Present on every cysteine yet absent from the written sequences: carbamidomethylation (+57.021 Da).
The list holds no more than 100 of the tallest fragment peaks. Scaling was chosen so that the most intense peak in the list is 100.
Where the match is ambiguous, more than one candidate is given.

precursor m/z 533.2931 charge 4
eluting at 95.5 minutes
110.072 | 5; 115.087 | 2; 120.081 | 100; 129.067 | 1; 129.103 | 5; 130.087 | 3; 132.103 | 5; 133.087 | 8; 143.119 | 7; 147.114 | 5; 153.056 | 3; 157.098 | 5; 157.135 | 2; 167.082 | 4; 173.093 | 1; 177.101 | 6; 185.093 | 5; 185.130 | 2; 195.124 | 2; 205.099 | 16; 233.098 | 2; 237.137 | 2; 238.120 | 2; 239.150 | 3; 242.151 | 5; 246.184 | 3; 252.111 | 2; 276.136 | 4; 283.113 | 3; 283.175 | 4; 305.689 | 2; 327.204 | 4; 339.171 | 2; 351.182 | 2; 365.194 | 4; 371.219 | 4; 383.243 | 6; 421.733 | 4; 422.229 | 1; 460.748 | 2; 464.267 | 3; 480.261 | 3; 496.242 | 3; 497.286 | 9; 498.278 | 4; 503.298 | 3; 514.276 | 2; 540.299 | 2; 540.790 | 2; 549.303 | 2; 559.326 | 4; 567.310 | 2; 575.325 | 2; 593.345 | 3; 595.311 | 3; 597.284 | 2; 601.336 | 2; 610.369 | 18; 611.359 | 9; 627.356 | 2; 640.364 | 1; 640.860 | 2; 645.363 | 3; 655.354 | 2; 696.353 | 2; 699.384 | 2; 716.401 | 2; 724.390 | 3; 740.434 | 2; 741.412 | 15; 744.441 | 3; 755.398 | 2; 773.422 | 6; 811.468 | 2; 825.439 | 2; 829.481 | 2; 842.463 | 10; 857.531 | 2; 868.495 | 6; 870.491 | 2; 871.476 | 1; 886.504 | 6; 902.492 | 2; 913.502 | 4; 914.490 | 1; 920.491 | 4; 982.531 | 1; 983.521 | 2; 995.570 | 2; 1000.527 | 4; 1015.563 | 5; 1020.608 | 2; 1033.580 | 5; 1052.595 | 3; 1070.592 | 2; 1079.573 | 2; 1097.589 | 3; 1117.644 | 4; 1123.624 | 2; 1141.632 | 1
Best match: HPPRPRTTGPRPRQDPHK - probable
Theoretical neutral mass: 2129.1467 Da
Error: -1.6 ppm
Backbone bonds with an ion: 8 of 17
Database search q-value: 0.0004
Protein: Centromere protein T (CENPT, Q96BT3)
Measured neutral mass: 2129.143 Da
Stretches of unproven order: H1-P5, T8-G9, P12-Q14, D15-H17
Assignments: y1+ = 147.11; y4+ = 496.24; y8+ = 1033.58; y13++ = 773.42; b6+ = 741.41; b6++ = 371.22; b7+ = 842.46; b7++ = 421.73; b9+ = 1000.53; b10+ = 1097.59; b10++ = 549.30; b11++ = 627.36; y1-H2O+ = 129.10; y1-NH3+ = 130.09; y8-H2O+ = 1015.56; b5-H2O+ = 567.31; b6-NH3+ = 724.39; b7-NH3+ = 825.44; b9-H2O+ = 982.53; b9-NH3+ = 983.52; b10-H2O+ = 1079.57; b10-H2O++ = 540.30; b10-NH3++ = 540.79; imm(H) = 110.07

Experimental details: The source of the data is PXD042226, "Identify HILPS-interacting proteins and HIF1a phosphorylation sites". The sample under study is from Homo sapiens. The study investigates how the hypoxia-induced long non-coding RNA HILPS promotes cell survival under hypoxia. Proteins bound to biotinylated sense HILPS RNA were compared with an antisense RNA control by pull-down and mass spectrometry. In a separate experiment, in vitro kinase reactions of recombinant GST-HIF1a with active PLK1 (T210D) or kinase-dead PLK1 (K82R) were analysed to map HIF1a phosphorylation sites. Conditions of this sample: material: RNA pull-down eluate; treatment: bait: biotinylated sense HILPS RNA. The sample was digested using trypsin. Spectra were recorded on Q Exactive using HCD fragmentation.